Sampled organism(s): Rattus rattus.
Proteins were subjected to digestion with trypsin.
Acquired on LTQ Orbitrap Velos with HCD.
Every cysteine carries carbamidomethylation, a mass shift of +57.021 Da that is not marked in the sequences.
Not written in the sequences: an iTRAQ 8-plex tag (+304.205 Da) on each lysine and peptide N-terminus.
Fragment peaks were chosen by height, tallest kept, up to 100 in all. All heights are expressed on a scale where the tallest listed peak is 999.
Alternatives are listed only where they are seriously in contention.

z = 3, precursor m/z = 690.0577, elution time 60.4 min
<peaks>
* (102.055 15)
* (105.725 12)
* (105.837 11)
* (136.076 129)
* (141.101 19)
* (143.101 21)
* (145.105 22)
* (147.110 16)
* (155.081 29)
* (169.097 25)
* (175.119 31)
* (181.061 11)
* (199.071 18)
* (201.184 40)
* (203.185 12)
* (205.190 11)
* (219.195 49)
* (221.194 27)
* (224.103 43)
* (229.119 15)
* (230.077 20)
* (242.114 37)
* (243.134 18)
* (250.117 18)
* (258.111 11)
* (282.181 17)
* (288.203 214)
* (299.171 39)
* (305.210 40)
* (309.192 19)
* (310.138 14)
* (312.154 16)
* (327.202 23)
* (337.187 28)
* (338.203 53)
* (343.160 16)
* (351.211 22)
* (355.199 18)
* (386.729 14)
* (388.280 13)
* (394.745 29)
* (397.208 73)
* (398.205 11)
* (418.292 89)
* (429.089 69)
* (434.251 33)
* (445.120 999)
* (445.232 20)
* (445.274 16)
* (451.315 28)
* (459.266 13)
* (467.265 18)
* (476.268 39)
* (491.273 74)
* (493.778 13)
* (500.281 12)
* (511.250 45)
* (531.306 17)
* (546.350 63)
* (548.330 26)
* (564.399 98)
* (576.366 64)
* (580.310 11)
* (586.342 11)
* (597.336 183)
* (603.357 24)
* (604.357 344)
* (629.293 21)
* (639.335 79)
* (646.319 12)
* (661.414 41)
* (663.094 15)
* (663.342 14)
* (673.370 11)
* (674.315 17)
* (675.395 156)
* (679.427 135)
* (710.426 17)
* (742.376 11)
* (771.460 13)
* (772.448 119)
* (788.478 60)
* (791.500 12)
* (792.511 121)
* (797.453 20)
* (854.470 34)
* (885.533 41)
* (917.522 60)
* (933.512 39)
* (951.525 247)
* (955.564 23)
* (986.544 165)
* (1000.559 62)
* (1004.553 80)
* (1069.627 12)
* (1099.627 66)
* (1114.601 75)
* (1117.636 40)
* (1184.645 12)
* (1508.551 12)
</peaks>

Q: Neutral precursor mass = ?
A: M = (m/z − 1.00728) × 3 = 2067.151 Da.

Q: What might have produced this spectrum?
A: IQELESLPGSLPPDLR 99%

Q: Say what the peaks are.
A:
ion	m/z
immonium E	102.055
y1	175.119
PGS-H2O internal	224.103
PGS internal	242.114
y2	288.203
y5 2+	299.171
whole tag	305.210
PPD internal	310.138
SLPG internal	355.199
b1	418.292
y9-H2O 2+	467.265
y9 2+	476.268
y4	500.281
b2	546.350
y5-NH3	580.310
y5	597.336
b3	675.395
y6	710.426
b4-NH3	771.460
b4	788.478
y7	797.453
y8	854.470
b5	917.522
y9-H2O	933.512
y9	951.525
b6-H2O	986.544
b6	1004.553
b7-H2O	1099.627
b7	1117.636

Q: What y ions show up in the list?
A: y1, y2, y4, y5, y6, y7, y8 and y9.

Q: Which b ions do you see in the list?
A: b1, b2, b3, b4, b5, b6 and b7.

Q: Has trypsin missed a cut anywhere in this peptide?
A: No.

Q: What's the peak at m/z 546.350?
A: What appears at m/z 546.350 is b2, namely the first 2 residues (IQ), charge 1+.